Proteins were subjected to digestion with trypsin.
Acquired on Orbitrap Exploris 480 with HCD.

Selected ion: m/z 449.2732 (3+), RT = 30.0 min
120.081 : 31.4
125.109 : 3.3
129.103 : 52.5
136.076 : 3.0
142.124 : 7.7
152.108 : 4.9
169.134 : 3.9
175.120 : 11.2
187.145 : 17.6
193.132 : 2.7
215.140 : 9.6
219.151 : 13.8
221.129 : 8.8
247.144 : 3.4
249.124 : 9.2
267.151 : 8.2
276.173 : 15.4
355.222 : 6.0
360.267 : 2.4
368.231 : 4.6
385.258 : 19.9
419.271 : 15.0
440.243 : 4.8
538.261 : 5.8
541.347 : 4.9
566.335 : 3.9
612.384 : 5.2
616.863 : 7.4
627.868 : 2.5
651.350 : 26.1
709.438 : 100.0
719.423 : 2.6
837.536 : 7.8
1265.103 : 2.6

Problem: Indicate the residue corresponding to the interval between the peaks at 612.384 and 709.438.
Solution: gap=97.054; residue=proline (P); residue mass=97.053

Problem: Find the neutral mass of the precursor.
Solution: Take the m/z, subtract 1.00728, multiply what remains by 3, and you get 1344.798 Da.

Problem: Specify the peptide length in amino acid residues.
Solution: Residues: 12.

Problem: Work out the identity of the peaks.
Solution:
| m/z | ion |
|---|---|
| 175.120 | y1 +R |
| 385.258 | y3 +PL |
| 193.132 | y3²⁺ |
| 541.347 | y5 +GV |
| 612.384 | y6 +A |
| 709.438 | y7 +P |
| 355.222 | y7²⁺ |
| 837.536 | y8 +K |
| 419.271 | y8²⁺ |
| 566.335 | y10²⁺ +FF |
| 616.863 | y11²⁺ +T |
| 215.140 | b2 +LT |
| 368.231 | y3-NH3 |
| 187.145 | a2 |
| 221.129 | int(TF-CO) |
| 249.124 | int(TF) |
| 276.173 | int(FK) |
| 120.081 | imm. F |

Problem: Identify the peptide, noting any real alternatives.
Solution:
  LTFFKPAGVPLR, 0.99